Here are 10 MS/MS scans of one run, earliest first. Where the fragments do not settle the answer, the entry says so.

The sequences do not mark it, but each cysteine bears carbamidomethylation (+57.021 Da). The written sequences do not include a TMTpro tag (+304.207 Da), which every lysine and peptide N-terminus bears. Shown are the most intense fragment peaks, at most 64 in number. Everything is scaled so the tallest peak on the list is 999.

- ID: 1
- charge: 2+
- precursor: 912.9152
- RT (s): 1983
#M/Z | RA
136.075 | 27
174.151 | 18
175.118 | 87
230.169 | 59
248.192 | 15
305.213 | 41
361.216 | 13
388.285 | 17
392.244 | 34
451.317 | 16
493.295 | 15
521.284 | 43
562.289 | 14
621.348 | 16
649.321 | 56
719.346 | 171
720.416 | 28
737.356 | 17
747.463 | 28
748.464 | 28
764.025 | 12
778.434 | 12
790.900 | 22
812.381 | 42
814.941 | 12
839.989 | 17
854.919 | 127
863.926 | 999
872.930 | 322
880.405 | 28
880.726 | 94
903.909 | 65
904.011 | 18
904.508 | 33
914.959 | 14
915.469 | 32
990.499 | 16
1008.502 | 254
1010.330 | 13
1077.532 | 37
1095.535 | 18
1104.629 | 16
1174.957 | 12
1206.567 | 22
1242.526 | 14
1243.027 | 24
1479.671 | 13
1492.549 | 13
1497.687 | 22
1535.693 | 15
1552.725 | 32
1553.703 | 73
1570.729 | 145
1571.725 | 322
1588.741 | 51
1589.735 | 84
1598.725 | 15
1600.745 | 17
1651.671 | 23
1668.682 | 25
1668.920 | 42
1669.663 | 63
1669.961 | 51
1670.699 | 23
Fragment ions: y1 +R 175.118; y3 +SV 361.216; y5 +NS 562.289; y6 +S 649.321; y7 +Y 812.381; y9 +PV 1008.502; b1 +S 392.244; b2 +E 521.284; y9-H2O 990.499; y10-H3PO4 1077.532; y11-H3PO4 1206.567; b4-H3PO4 719.346; b6-H3PO4 915.469; b12-H3PO4 1552.725; a2 493.295; parent-H3PO4++ 863.926; parent-H2O++ 903.909; imm. Y 136.075; intact tag 305.213
Call: SEES[Phospho]PVYSNSSVR
Posterior probability: 0.99
Chemical formula: C67[13C]7H119N18[15N]2O31P
Calculated mass: 1823.8263 Da
Share of listed intensity explained: 49%
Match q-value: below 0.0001
Neutral mass: 1823.816 Da

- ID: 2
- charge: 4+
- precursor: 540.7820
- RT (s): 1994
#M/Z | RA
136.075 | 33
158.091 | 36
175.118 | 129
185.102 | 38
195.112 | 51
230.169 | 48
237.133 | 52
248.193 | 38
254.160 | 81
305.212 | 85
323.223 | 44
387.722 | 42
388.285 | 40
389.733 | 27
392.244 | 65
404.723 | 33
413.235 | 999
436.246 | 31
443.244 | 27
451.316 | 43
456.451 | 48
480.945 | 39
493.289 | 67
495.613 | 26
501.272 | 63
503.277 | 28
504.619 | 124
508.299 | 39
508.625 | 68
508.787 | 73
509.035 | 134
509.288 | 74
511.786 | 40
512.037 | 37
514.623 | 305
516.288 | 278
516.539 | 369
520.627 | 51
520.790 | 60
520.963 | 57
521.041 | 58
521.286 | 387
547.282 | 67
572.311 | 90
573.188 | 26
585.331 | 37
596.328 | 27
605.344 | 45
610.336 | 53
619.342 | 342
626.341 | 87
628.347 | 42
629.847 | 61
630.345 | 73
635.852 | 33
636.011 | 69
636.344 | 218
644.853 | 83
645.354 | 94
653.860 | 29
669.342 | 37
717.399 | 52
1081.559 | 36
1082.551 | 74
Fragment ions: y1 +R 175.118; y4 +PQT 501.272; y5 +A 572.311; y7++ +PR 413.235; y14+++ 547.282; b1 +S 392.244; b2 +E 521.286; b4++ +PR 387.722; b5++ +P 436.246; y1-NH3 158.091; y7-NH3++ 404.723; y11-H3PO4++ 596.328; y12-H3PO4++ 644.853; b2-H2O 503.277; b9-H3PO4++ 619.342; a2 493.289; parent-H3PO4++++ 516.288; int PP 195.112; int PR 254.160; intact tag 305.212; parent-H3PO4++++ isotope 516.539; y12-H3PO4++ isotope 645.354
Call: SEPRPPISS[Phospho]PRAPQTR
Posterior probability: 0.95
Chemical formula: C83[13C]7H152N27[15N]2O30P
Calculated mass: 2159.1173 Da
Share of listed intensity explained: 57%
Neutral mass: 2159.099 Da

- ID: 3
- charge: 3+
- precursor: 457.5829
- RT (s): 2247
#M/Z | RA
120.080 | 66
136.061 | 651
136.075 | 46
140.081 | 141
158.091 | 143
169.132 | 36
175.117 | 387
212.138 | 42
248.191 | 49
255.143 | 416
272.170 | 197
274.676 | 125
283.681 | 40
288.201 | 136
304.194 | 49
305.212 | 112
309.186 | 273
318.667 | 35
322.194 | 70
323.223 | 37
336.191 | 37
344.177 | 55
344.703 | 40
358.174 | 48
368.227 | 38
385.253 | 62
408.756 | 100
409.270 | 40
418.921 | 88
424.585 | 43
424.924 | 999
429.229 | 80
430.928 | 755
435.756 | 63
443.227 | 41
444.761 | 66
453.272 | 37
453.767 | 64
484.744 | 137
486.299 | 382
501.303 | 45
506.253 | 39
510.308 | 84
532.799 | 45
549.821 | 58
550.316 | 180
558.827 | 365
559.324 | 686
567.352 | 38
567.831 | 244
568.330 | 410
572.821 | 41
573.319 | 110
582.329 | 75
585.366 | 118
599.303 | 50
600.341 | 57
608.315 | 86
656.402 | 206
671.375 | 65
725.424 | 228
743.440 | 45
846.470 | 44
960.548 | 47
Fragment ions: y1 +R 175.117; y2 +P 272.170; y3 +L 385.253; y4 +T 486.299; y5 +V 585.366; y6 +A 656.402; b2++ +SR 274.676; b3++ +S[Phospho] 358.174; b5++ +AV 443.227; y1-NH3 158.091; y2-NH3 255.143; y3-NH3 368.227; y5-H2O 567.352; y7-H3PO4 725.424; b3-H3PO4++ 309.186; b4-H3PO4++ 344.703; b6-H3PO4++ 444.761; b6-H2O++ 484.744; b7-H3PO4++ 501.303; parent-H3PO4+++ 424.924; intact tag 305.212
Call: SRS[Phospho]AVTLPR
Posterior probability: 0.85
Runners-up: S[Phospho]RSAVTLPR (prob. 0.15)
Chemical formula: C49[13C]7H101N16[15N]2O19P
Calculated mass: 1369.7404 Da
Share of listed intensity explained: 43%
Neutral mass: 1369.727 Da

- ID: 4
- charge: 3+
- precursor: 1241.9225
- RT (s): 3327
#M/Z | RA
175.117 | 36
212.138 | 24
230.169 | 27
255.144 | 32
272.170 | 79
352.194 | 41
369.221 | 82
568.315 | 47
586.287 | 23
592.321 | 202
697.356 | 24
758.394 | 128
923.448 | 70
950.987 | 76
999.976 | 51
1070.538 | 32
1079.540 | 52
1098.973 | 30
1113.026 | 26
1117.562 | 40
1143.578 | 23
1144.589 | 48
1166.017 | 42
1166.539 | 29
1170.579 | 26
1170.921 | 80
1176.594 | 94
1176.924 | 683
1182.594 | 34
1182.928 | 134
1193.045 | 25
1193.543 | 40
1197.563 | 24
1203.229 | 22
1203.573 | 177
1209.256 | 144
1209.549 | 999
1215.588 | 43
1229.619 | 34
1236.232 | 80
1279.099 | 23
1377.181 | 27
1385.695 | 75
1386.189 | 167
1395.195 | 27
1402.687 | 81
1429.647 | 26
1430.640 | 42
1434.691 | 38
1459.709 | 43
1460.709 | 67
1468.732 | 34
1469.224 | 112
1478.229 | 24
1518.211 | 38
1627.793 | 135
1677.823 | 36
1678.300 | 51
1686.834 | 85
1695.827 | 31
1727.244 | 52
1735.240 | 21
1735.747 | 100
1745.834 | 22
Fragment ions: y1 +R 175.117; y2 +P 272.170; y3 +P 369.221; y5 +AQ 568.315; y6 +E 697.356; y8 +PE 923.448; y10 +GV 1079.540; y13 +PPE 1402.687; y14 +G 1459.709; y16 +PA 1627.793; b3 +GTE 592.321; y2-NH3 255.144; y3-NH3 352.194; y24-H3PO4++ 1229.619; y28-H3PO4++ 1385.695; b5-H3PO4 758.394; b9-H3PO4 1070.538; b17-H3PO4++ 999.976; parent-H3PO4+++ 1209.256; parent-NH3+++ 1236.232; y28-H3PO4++ isotope 1386.189; y14 isotope 1460.709
Call: GTEPS[Phospho]PGGTPQPSRPVS[Phospho]PAGPPEGVPEEAQPPR
Posterior probability: 0.80
Runners-up: GTEPS[Phospho]PGGTPQPS[Phospho]RPVSPAGPPEGVPEEAQPPR (prob. 0.10); none of these (prob. 0.10)
Neutral mass: 3722.746 Da

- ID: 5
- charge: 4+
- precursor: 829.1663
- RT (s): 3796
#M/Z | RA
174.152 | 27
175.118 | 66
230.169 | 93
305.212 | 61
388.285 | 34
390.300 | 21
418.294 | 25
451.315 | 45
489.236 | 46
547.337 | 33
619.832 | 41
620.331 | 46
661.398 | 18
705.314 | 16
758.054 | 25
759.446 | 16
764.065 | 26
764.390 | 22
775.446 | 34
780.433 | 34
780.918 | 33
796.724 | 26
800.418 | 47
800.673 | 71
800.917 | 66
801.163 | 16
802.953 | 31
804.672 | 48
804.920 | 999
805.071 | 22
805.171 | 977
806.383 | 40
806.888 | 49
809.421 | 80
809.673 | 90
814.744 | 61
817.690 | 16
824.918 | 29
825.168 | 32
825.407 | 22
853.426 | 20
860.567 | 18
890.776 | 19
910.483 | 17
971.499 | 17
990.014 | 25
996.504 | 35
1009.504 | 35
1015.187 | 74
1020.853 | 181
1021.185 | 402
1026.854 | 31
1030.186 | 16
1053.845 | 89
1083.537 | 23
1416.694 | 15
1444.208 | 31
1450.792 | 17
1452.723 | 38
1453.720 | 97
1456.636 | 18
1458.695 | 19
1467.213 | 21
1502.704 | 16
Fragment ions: y1 +R 175.118; y4 +GQE 489.236; y6 +SE 705.314; y8++ +KT 619.832; y11++ +EED 806.383; b1 +I 418.294; b2 +E 547.337; b4 +ID 775.446; b6++ +NK 661.398; b9-H3PO4++ 802.953; a1 390.300; parent-H3PO4++++ 804.672; intact tag 305.212; y8++ isotope 620.331; y11++ isotope 806.888
Call: IEIDNKVS[Phospho]DEEDKTSEGQER
Posterior probability: 0.90
Chemical formula: C117[13C]21H229N30[15N]6O54P
Calculated mass: 3312.6544 Da
Share of listed intensity explained: 12%
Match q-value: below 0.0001
Neutral mass: 3312.636 Da

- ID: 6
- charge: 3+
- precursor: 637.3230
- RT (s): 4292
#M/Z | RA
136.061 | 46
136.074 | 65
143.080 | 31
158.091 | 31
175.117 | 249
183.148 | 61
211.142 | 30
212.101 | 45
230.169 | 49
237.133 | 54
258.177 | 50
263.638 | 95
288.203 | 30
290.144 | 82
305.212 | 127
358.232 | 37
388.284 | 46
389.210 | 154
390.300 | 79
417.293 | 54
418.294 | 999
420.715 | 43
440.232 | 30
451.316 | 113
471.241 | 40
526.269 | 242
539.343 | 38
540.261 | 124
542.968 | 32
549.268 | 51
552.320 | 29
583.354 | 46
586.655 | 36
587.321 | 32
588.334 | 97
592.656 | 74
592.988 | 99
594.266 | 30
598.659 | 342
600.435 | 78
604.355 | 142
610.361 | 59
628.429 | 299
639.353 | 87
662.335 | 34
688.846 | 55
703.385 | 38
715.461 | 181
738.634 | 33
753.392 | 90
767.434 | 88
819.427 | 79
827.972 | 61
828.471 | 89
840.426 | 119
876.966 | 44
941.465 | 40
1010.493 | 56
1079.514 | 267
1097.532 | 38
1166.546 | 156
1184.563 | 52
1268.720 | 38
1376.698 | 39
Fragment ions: y1 +R 175.117; y2 +D 290.144; y3 +V 389.210; y4 +H 526.269; y4++ 263.638; y5 +L 639.353; y6 +N 753.392; y7 +S 840.426; y7++ 420.715; y8 +T 941.465; y8++ 471.241; b1 +L 418.294; b3 +PI 628.429; b4 +S 715.461; y1-NH3 158.091; y9-H3PO4 1010.493; y10-H3PO4 1097.532; y10-H3PO4++ 549.268; y11-H3PO4 1184.563; a1 390.300; a3 600.435; int PI-CO 183.148; int PI 211.142; int HV 237.133; intact tag 305.212
Call: LPISSS[Phospho]TSNLHVDR
Posterior probability: 0.85
Runners-up: LPISS[Phospho]STSNLHVDR (prob. 0.15)
Chemical formula: C72[13C]7H134N21[15N]2O29P
Calculated mass: 1908.9631 Da
Share of listed intensity explained: 55%
Neutral mass: 1908.947 Da

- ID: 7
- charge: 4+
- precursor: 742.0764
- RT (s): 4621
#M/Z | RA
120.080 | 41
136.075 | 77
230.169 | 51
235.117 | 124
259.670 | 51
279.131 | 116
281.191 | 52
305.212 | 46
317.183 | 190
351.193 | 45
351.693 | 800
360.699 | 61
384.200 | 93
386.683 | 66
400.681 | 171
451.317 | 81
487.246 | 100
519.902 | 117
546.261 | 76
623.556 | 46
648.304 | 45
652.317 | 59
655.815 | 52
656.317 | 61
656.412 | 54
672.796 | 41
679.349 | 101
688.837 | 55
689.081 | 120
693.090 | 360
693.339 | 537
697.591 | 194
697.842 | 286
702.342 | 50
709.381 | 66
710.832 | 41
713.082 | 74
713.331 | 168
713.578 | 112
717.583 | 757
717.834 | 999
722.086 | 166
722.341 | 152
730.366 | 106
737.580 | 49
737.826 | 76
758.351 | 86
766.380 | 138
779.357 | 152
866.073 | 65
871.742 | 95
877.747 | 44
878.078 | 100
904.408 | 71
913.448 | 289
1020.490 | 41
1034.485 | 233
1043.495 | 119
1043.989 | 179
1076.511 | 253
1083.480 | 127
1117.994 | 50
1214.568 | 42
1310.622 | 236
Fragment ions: y2 +PY 279.131; y5 +PFR 679.349; y6 +S 766.380; y7 +F 913.448; y8 +Y 1076.511; y10 +PH 1310.622; y10++ 655.815; y17++ 1083.480; b2++ +GR 259.670; b3++ +D 317.183; b4++ +S[Phospho] 400.681; y17-H3PO4++ 1034.485; y18-H3PO4++ 1117.994; b4-H3PO4++ 351.693; b11-H3PO4++ 779.357; parent-H3PO4++++ 717.583; parent-H2O++++ 737.580; parent-NH3++++ 737.826; int PH 235.117; imm. F 120.080; imm. Y 136.075; intact tag 305.212; y10++ isotope 656.317; parent-H3PO4++++ isotope 717.834
Call: GRDS[Phospho]PYQSRGS[Phospho]PHYFSPFRPY
Posterior probability: 0.70
Runners-up: GRDS[Phospho]PYQS[Phospho]RGSPHYFSPFRPY (prob. 0.15)
Neutral mass: 2964.276 Da

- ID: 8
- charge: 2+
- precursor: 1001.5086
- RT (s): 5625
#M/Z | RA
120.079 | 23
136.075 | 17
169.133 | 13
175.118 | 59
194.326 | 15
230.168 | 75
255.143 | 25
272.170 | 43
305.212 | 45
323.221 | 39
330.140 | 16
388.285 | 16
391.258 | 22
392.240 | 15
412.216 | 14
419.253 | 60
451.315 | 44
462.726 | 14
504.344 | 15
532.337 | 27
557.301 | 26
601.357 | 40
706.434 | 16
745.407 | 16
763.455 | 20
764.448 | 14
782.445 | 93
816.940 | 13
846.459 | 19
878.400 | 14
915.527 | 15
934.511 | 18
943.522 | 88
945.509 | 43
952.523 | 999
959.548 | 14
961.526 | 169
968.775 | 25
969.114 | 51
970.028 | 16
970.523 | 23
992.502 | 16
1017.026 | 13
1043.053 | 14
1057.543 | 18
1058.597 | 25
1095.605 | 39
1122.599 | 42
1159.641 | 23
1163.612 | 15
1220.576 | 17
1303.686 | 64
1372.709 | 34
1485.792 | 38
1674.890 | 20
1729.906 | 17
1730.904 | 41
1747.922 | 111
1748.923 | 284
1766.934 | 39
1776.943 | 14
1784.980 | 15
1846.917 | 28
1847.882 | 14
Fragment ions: y1 +R 175.118; y2 +P 272.170; y7 782.445; y8 +Y 945.509; y9 +L 1058.597; y10 +T 1159.641; y12 +GS 1303.686; b1 +N 419.253; b2 +L 532.337; b8 1220.576; y2-NH3 255.143; y13-H3PO4 1372.709; y14-H3PO4 1485.792; b3-H3PO4 601.357; b5-H3PO4 745.407; b6-H3PO4 846.459; b7-H3PO4 959.548; b8-H3PO4 1122.599; a1 391.258; a2 504.344; parent-H3PO4++ 952.523; parent-H2O++ 992.502; int SNIP 412.216; imm. Y 136.075; intact tag 305.212
Call: NLS[Phospho]GSTLYPVSNIPR
Posterior probability: 0.98
Chemical formula: C79[13C]7H142N21[15N]2O29P
Calculated mass: 2001.0257 Da
Share of listed intensity explained: 55%
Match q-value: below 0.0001
Neutral mass: 2001.003 Da

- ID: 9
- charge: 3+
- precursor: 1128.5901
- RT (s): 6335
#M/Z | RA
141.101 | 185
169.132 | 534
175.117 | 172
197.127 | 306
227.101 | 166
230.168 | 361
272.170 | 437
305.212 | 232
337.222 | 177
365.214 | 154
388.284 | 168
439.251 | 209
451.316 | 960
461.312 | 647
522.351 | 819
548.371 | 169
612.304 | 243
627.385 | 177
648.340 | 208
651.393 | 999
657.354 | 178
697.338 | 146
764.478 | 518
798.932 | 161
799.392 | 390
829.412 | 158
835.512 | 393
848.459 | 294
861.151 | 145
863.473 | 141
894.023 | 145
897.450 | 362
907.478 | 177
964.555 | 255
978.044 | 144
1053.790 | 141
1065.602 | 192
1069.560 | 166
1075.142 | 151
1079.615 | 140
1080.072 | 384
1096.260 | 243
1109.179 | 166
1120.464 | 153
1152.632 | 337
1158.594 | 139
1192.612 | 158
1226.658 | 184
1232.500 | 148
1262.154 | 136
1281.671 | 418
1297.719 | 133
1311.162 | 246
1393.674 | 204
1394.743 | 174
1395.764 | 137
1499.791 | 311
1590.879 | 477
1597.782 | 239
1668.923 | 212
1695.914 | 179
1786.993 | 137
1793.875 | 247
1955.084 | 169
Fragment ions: y1 +K 451.316; y2 +A 522.351; y3 +E 651.393; y4 +I 764.478; y5 +A 835.512; y6 +E 964.555; y7 +T 1065.602; y8 +S 1152.632; y9 +E 1281.671; y12 +PVI 1590.879; y14 +PV 1786.993; y16 +PA 1955.084; y16++ 978.044; b1 +R 461.312; b12 1597.782; b12++ 799.392; b14++ +PV 897.450; y22-NH3++ 1311.162; b3-H2O 627.385; b4-NH3++ 365.214; b12-H3PO4 1499.791; b13-H3PO4++ 798.932; b14-H3PO4 1695.914; b14-H3PO4++ 848.459; int PV-CO 169.132; int PV 197.127; int PVIE 439.251; intact tag 305.212
Call: RPSTSQTVST[Phospho]PAPVPVIESTEAIEAK
Posterior probability: 0.45
Runners-up: RPSTSQTVS[Phospho]TPAPVPVIESTEAIEAK (prob. 0.25); RPSTSQT[Phospho]VSTPAPVPVIESTEAIEAK (prob. 0.10); RPS[Phospho]TSQTVSTPAPVPVIESTEAIEAK (prob. 0.10)
Neutral mass: 3382.748 Da

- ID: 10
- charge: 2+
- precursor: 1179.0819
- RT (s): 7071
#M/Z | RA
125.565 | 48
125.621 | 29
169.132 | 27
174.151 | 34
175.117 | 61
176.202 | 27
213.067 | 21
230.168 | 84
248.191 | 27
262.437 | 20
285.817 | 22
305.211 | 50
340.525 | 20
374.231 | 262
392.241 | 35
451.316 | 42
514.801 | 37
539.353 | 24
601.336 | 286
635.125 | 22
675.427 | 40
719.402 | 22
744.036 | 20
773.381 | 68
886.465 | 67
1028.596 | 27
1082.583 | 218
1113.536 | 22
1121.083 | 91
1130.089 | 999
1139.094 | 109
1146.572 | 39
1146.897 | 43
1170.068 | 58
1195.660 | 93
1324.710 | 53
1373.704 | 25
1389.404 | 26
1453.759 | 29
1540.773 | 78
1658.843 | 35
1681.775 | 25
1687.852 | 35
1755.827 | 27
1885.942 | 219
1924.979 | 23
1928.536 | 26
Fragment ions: y1 +R 175.117; y5 601.336; y7 +GD 773.381; y8 +L 886.465; y10 +PV 1082.583; y11 +L 1195.660; y12 +E 1324.710; y13 +E 1453.759; y14 +S 1540.773; y15 +F 1687.852; y17 +PT 1885.942; b4-H3PO4 719.402; b10-H3PO4 1373.704; b13-H3PO4 1658.843; parent-H3PO4++ 1130.089; parent-H2O++ 1170.068; intact tag 305.211
Call: S[Phospho]PTFSEELPVLGDGQQLR
Posterior probability: 0.98
Chemical formula: C94[13C]7H163N24[15N]2O36P
Calculated mass: 2356.1636 Da
Share of listed intensity explained: 65%
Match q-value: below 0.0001
Neutral mass: 2356.149 Da

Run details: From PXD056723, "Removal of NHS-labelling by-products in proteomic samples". Organisms in this study: Homo sapiens and Bos taurus. Experimental condition: strain: Expi293; material: cell line tryptic peptides; treatment: pooled quench conditions; extract: phosphopeptide enriched (Zr IMAC); pooled channels: Tris, hydroxylamine, methylamine quench. The proteins were cleaved with trypsin. Spectra from Orbitrap Ascend, fragmentation method HCD.